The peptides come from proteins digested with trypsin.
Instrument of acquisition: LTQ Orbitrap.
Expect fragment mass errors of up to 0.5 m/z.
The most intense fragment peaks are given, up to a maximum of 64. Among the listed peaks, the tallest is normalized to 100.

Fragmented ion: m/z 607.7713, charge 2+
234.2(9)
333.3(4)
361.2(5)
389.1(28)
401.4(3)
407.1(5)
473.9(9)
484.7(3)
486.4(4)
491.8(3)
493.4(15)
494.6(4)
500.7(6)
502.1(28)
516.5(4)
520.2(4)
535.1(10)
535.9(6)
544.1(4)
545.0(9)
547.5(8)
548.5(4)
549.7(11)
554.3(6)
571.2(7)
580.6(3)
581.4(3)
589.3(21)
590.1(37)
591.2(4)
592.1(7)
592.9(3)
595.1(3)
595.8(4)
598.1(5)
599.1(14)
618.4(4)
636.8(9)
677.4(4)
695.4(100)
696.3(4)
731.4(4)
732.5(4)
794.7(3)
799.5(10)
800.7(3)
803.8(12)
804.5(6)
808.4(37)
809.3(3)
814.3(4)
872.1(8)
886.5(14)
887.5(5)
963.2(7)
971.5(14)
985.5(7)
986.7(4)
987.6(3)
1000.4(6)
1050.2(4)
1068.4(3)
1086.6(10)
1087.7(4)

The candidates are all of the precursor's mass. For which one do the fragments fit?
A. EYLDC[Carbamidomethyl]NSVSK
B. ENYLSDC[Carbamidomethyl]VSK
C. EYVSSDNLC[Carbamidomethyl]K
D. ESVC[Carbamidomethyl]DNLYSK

Result: B, ENYLSDC[Carbamidomethyl]VSK. Matched b and y fragment ions: 4 for A, 10 for B, 1 for C and 3 for D.

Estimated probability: 99%
Fragment annotation: 234.2 y2, 333.3 y3, 389.1 b3-H2O, 407.1 b3, 486.4 y8^2, 493.4 y4, 494.6 y4 isotope, 520.2 b4, 589.3 b5-H2O, 599.1 precursor-H2O^2, 677.4 y6-H2O, 695.4 y6, 696.3 y6 isotope, 808.4 y7, 809.3 y7 isotope, 971.5 y8